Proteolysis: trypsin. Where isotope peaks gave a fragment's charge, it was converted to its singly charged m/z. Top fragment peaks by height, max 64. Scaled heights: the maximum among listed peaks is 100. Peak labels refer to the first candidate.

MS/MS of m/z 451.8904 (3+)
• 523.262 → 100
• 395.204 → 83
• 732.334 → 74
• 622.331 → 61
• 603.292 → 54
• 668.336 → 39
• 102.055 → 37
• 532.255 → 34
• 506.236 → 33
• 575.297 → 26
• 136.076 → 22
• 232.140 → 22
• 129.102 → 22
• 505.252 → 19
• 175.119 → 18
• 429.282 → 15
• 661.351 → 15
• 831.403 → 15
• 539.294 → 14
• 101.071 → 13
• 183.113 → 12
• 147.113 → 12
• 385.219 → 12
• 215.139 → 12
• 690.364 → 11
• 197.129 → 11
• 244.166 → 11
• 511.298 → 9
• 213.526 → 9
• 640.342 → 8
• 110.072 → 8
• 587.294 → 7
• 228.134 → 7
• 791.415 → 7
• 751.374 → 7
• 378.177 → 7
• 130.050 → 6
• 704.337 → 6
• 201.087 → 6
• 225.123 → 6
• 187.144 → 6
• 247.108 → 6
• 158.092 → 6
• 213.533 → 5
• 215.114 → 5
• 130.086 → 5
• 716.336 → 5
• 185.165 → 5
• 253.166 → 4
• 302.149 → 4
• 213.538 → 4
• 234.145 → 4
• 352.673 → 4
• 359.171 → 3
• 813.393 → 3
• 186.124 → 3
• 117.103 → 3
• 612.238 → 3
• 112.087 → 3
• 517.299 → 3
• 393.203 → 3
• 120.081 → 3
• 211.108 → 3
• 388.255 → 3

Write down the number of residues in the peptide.
It has 11 residues.

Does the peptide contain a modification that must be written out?
Yes, the peptide carries oxidation on M4.

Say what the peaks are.
y1 at 175.119 | y2 at 232.140 | y3 at 395.204 | y4 at 523.262 | y5 at 622.331 | y6 at 751.374 | b3 at 385.219 | b4 at 532.255 | b5 at 603.292 | b5^2 at 302.149 | b6 at 732.334 | b7 at 831.403 | y1-17 at 158.092 | y2-17 at 215.114 | y3-17 at 378.177 | y4-18 at 505.252 | y4-17 at 506.236 | b2-17 at 253.166 | b5-64 at 539.294 | b6-64 at 668.336 | b7-18 at 813.393 | a5 at 575.297 | a6 at 704.337 | internal-AE at 201.087 | internal-VQ at 228.134 | Imm-Q at 101.071 | Imm-E at 102.055 | Imm-R-17 at 112.087 | Imm-Y at 136.076

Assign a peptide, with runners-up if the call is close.
1. IRDM[Oxidation]AEVQYGR (prob. 99%)